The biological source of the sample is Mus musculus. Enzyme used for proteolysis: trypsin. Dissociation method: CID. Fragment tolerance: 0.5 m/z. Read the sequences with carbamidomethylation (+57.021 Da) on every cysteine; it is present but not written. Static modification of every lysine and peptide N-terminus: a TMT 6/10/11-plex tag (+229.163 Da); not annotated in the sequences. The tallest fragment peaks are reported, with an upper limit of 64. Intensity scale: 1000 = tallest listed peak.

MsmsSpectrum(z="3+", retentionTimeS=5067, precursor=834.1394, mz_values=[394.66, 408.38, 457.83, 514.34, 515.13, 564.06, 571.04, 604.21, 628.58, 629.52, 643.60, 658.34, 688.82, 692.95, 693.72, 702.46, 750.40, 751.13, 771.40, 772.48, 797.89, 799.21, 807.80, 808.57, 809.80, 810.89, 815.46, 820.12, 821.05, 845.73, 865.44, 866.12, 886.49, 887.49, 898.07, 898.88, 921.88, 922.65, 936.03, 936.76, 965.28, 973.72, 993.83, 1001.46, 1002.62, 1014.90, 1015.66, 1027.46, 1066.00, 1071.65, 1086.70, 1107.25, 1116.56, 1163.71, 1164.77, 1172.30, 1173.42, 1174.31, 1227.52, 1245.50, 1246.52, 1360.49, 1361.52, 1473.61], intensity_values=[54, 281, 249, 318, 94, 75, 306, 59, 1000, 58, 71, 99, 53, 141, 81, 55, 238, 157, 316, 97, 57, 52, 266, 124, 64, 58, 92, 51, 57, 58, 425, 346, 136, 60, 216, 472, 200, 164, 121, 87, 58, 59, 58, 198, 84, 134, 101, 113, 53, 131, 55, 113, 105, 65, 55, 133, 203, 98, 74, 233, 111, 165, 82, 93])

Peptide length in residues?
Peptide length = 17 residues.

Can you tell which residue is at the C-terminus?
R, that is, arginine.

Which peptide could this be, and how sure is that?
VKEVLLDEDDDLWIALR (99%)

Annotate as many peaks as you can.
628.58 → b7^2
898.88 → y15-H2O^2
865.44 → b11^2
514.34 → b5^2
771.40 → y6
571.04 → b6^2
408.38 → b3^2
807.80 → b10^2
457.83 → b4^2
750.40 → b9^2
1245.50 → y10
921.88 → b12^2
1001.46 → y8
1360.49 → y11
692.95 → b8^2
886.49 → y7
1014.90 → b13^2
1071.65 → b14^2
1107.25 → b15^2
1246.52 → y10 iso1
1116.56 → y9
658.34 → y5
772.48 → y6 iso1
1473.61 → y12
815.46 → b3
1002.62 → y8 iso1
1361.52 → y11 iso1
1227.52 → y10-H2O
1163.71 → b16^2
887.49 → y7 iso1
1086.70 → y16^2

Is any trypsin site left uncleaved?
1 altogether: after K2.